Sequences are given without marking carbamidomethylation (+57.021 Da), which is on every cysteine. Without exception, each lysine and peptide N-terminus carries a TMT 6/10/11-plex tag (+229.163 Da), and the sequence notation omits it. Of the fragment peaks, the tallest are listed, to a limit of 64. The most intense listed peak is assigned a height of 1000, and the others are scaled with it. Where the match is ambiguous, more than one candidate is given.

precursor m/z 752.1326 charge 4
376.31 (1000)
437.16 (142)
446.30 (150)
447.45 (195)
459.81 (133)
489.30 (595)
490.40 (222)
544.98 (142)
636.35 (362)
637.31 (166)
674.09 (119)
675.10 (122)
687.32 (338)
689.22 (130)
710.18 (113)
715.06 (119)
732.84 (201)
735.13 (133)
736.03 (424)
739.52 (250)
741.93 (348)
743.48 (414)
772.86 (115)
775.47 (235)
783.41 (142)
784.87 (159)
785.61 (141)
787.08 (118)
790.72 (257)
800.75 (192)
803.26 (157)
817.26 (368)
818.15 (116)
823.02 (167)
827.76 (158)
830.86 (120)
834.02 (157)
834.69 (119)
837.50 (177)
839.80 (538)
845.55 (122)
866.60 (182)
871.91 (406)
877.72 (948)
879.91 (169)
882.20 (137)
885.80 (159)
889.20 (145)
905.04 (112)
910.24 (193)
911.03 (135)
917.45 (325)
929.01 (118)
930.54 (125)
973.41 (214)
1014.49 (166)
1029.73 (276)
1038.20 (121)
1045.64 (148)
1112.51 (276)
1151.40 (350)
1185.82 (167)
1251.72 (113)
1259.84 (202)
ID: WEENEPTQNQFGEGSLFFFLK (confident, 99%)
PTMs: only the fixed ones
Molecular formula: C135[13C]8H203N29[15N]2O40
Monoisotopic mass: 3004.5013 Da
Bond coverage: 12 of 20
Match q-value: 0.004
Taxon: Homo sapiens
Neutral mass: 3004.501 Da
Assigned peaks:
376.31 (1000) <y1>
437.16 (142) <?>
446.30 (150) <?>
447.45 (195) <?>
459.81 (133) <?>
489.30 (595) <y2>
490.40 (222) <y2 isotope>
544.98 (142) <?>
636.35 (362) <y3>
637.31 (166) <y3 isotope>
674.09 (119) <?>
675.10 (122) <?>
687.32 (338) <y10²⁺>
689.22 (130) <?>
710.18 (113) <?>
715.06 (119) <?>
732.84 (201) <?>
735.13 (133) <?>
736.03 (424) <?>
739.52 (250) <?>
741.93 (348) <?>
743.48 (414) <b10²⁺>
772.86 (115) <?>
775.47 (235) <?>
783.41 (142) <y4>
784.87 (159) <?>
785.61 (141) <?>
787.08 (118) <?>
790.72 (257) <?>
800.75 (192) <?>
803.26 (157) <?>
817.26 (368) <b11²⁺>
818.15 (116) <?>
823.02 (167) <?>
827.76 (158) <?>
830.86 (120) <?>
834.02 (157) <?>
834.69 (119) <?>
837.50 (177) <?>
839.80 (538) <?>
845.55 (122) <b12²⁺>
866.60 (182) <?>
871.91 (406) <?>
877.72 (948) <?>
879.91 (169) <?>
882.20 (137) <y13²⁺>
885.80 (159) <?>
889.20 (145) <?>
905.04 (112) <?>
910.24 (193) <b13²⁺>
911.03 (135) <?>
917.45 (325) <b5>
929.01 (118) <?>
930.54 (125) <y5>
973.41 (214) <?>
1014.49 (166) <b6>
1029.73 (276) <?>
1038.20 (121) <?>
1045.64 (148) <?>
1112.51 (276) <?>
1151.40 (350) <?>
1185.82 (167) <b18²⁺>
1251.72 (113) <?>
1259.84 (202) <?>

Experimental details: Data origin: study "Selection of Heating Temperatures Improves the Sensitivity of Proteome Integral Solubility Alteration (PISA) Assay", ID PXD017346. Sample species: Homo sapiens. Conditions of this sample: material: cell line lysate. Protease used: trypsin. Fragment spectra were generated by CID and measured on Orbitrap Fusion. Expect fragment mass errors of up to 0.5 m/z.